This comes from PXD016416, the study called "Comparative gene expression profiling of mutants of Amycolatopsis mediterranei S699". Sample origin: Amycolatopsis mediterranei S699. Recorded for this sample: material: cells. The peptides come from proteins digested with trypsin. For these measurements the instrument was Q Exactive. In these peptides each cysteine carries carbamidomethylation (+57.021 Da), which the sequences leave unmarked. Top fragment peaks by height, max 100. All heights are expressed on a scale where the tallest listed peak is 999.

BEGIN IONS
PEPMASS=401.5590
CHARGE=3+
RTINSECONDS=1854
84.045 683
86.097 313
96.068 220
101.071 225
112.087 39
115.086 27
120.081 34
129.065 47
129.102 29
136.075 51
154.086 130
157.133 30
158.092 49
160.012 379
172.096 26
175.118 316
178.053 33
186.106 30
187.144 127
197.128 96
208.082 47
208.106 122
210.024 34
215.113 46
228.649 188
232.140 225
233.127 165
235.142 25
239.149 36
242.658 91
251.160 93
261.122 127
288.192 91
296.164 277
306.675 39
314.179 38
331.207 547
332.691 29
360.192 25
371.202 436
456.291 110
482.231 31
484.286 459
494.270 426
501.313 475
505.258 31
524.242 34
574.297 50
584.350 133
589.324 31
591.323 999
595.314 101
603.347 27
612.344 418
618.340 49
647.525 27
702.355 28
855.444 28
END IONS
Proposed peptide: VRDLQPYVGR 99%
Molecular formula: C53H87N17O15
Calculated monoisotopic mass: 1201.6568 Da
Error: -1.3 ppm
Bonds covered: 7 of 9
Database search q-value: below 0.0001
Protein: Small ribosomal subunit protein bS1 (rpsA, A0A9R0UBF5)
Observed mass: 1201.655 Da
What each peak is:
175.12 → y1
232.14 → y2
331.21 → y3
494.27 → y4
591.32 → y5
296.16 → y5++
360.19 → y6++
371.20 → b3
186.11 → b3++
484.29 → b4
612.34 → b5
306.68 → b5++
158.09 → y1-NH3
215.11 → y2-NH3
314.18 → y3-NH3
574.30 → y5-NH3
702.36 → y6-NH3
239.15 → b2-NH3
120.08 → b2-NH3++
595.31 → b5-NH3
456.29 → a4
584.35 → a5
233.13 → internal-PY-CO
261.12 → internal-PY
84.05 → imm. Q-NH3
86.10 → imm. L/I
101.07 → imm. Q
112.09 → imm. R-NH3
136.08 → imm. Y